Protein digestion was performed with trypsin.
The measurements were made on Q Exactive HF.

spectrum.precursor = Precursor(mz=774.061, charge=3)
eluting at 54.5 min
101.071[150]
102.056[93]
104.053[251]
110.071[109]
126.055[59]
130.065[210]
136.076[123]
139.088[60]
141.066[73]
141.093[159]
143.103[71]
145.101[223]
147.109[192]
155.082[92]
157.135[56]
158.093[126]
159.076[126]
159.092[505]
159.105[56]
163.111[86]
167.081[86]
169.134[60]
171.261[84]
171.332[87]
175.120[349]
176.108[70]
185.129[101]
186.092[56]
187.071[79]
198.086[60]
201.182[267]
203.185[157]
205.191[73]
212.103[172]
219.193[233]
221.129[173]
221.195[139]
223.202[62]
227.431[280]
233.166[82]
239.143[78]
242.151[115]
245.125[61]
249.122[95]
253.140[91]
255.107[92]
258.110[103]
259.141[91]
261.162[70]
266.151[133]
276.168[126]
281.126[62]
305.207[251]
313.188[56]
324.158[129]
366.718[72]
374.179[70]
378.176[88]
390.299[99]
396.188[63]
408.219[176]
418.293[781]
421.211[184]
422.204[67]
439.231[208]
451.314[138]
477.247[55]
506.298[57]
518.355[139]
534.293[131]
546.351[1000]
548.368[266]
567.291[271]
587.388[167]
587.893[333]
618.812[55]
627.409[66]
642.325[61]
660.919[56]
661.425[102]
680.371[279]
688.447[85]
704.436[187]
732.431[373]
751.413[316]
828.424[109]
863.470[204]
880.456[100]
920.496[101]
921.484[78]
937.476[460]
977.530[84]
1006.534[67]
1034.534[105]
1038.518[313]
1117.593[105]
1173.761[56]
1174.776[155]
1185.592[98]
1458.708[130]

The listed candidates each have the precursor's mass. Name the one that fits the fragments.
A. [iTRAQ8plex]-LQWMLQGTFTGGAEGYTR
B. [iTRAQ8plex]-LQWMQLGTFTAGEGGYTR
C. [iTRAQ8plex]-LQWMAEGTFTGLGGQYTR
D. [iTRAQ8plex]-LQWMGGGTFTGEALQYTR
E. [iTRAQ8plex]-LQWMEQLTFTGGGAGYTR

Option D: [iTRAQ8plex]-LQWMGGGTFTGEALQYTR.

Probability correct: 99%
Fragment matches: 546.351 [b2], 418.293 [b1], 159.092 [imm(W)], 937.476 [y8], 732.431 [b3], 175.120 [y1], 751.413 [y6], 1038.518 [y9], 680.371 [y5], 567.291 [y4], 104.053 [imm(M)], 439.231 [y3], 863.470 [b4], 704.436 [a3], 221.129 [TF-CO internal], 101.071 [imm(Q)], 518.355 [a2], 158.093 [y1-NH3], 159.076 [GT internal], 276.168 [y2], 136.076 [imm(Y)], 242.151 [LQ internal], 1117.593 [b8-H2O], 1034.534 [b7], 258.110 [GEA internal], 920.496 [b5], 185.129 [AL internal], 880.456 [y7], 390.299 [a1], 1185.592 [y10], 249.122 [TF internal], 102.056 [imm(E)], 259.141 [y2-NH3], 977.530 [b6], 187.071 [GE internal], 141.066 [GT-H2O internal], 422.204 [y3-NH3], 157.135 [AL-CO internal], 313.188 [ALQ internal]